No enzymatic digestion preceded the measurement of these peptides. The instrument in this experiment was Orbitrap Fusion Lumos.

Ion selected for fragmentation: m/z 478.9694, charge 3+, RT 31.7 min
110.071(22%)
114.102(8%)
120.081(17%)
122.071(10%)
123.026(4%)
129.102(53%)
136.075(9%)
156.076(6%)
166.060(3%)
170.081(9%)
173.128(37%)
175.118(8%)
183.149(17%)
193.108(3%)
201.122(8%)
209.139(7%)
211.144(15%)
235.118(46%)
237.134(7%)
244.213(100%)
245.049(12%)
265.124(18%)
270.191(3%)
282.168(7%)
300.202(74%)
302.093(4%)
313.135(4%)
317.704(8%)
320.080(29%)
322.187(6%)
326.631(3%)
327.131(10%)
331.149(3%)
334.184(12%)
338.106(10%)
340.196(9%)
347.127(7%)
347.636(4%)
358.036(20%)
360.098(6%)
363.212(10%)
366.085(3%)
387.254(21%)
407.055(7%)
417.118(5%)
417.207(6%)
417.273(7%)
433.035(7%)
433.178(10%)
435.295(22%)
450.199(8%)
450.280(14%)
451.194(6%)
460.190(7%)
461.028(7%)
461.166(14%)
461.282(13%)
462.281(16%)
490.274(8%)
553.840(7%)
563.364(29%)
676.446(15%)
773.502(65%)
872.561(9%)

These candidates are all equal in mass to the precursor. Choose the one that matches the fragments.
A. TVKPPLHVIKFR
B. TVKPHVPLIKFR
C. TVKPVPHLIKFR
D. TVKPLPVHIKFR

Candidate B, TVKPHVPLIKFR. Ion types: b and y; matched: 6 for A, 11 for B, 7 for C and 6 for D.

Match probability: 99%
Interpreted peaks:
- 175.118: y1
- 322.187: y2
- 450.280: y3
- 563.364: y4
- 676.446: y5
- 773.502: y6
- 387.254: y6^2+
- 872.561: y7
- 553.840: y9^2+
- 201.122: b2
- 282.168: b5^2+
- 173.128: a2
- 334.184: PHV internal
- 363.212: KPH internal
- 462.281: VKPH internal
- 110.071: immonium H
- 120.081: immonium F